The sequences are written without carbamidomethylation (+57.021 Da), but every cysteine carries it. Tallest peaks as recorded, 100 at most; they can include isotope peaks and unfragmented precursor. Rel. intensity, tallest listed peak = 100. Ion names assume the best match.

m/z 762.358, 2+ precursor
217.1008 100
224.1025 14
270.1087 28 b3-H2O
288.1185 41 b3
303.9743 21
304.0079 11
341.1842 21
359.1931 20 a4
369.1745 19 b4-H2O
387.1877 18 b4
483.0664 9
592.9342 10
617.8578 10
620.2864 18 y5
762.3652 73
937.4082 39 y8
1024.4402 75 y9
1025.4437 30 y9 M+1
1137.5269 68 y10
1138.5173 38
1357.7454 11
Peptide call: ESAVLSSTETEQDK (prob. 90%)
Molecular formula: C61H102N16O29; Explained intensity: 53%; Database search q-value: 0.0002; Stretches of unproven order: E1-A3, S7-E9, T10-K14

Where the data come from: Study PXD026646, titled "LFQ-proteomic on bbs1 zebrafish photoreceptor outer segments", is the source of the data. Sample origin: Danio rerio. Cleavage enzyme: trypsin. Instrument: Q Exactive HF, HCD.